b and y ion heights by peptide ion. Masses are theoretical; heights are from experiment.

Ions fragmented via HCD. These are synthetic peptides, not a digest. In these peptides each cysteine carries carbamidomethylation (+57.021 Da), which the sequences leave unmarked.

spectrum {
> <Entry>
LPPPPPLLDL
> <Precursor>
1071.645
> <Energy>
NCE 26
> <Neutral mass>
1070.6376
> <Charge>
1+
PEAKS
211.144: 2 (b2)
308.197: 2 (b3)
405.250: 3 (b4)
502.302: 2 (b5)
667.403: 12 (y6)
712.439: 1 (b7)
764.455: 16 (y7)
825.523: 2 (b8)
861.508: 100 (y8)
940.550: 2 (b9)
958.561: 18 (y9)
}

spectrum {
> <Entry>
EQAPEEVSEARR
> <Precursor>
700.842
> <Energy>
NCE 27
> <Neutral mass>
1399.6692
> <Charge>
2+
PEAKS
175.119: 30 (y1)
258.108: 27 (b2)
329.146: 14 (b3)
402.257: 26 (y3)
423.725: 14 (y7++)
536.773: 100 (y9++)
572.291: 46 (y10++)
618.332: 8 (y5)
636.321: 74 (y11++)
717.400: 20 (y6)
1072.538: 38 (y9)
1143.575: 10 (y10)
1226.565: 26 (b11)
}

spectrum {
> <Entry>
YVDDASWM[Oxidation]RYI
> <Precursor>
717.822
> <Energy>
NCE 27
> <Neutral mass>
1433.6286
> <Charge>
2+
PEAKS
263.139: 39 (b2)
295.165: 5 (y2)
378.166: 11 (b3)
451.266: 12 (y3)
493.193: 10 (b4)
564.230: 6 (b5)
570.743: 5 (b9++)
598.302: 12 (y4)
651.262: 2 (b6)
652.274: 4 (b10++)
784.381: 21 (y5)
871.413: 44 (y6)
942.450: 18 (y7)
1057.477: 19 (y8)
1140.478: 6 (b9)
1172.504: 100 (y9)
1271.573: 7 (y10)
}

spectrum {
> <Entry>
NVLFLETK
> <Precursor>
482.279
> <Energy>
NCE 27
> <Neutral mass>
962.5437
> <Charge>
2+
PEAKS
147.113: 2 (y1)
214.119: 32 (b2)
248.160: 14 (y2)
327.203: 8 (b3)
375.723: 1 (y6++)
377.203: 6 (y3)
474.271: 2 (b4)
490.287: 12 (y4)
637.356: 36 (y5)
750.440: 100 (y6)
849.508: 2 (y7)
}